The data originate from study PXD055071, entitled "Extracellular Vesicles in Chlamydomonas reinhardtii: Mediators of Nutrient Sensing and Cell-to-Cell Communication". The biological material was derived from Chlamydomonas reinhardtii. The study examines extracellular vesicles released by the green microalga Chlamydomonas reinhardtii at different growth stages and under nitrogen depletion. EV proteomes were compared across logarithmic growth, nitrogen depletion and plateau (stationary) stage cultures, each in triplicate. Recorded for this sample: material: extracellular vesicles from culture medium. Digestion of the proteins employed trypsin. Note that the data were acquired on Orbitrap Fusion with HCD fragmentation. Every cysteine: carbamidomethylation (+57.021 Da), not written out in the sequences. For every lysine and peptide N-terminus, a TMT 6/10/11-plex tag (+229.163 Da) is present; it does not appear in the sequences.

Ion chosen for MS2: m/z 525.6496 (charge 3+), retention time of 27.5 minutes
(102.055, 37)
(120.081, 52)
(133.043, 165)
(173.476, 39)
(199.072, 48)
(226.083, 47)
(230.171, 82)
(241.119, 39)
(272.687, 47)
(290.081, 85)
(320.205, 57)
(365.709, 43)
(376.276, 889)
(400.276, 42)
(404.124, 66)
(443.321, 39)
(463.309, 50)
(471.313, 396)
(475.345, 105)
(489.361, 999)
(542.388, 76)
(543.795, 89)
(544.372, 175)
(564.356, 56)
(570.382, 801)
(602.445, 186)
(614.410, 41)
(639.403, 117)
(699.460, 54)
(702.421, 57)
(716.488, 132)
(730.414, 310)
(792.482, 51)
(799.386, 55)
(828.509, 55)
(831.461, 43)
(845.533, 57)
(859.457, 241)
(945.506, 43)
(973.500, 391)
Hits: {"LGAVCENLLK": "confident, 99%"}
Mods: only the fixed ones; Molecular formula: C64[13C]8H125N15[15N]2O19S; Precursor error: +0.1 ppm; Bonds covered: 8 of 9; From protein: SAM domain-containing protein (CHLRE_16g687966v5, A0A2K3CW66); Location: 986-995; Species: Chlamydomonas reinhardtii; Observed mass: 1573.927 Da
Interpreted peaks: {"y1+": 376.276, "y2+": 489.361, "y3+": 602.445, "y4+": 716.488, "y5+": 845.533, "b2+": 400.276, "b3+": 471.313, "b4+": 570.382, "b5+": 730.414, "b6+": 859.457, "b7+": 973.500, "y4-NH3+": 699.460, "y5-NH3+": 828.509, "a3+": 443.321, "a4+": 542.388, "a5+": 702.421, "a6+": 831.461, "a7+": 945.506, "int CE": 290.081, "int CEN": 404.124, "imm E": 102.055, "imm C(cam)": 133.043, "cleaved tag": 230.171}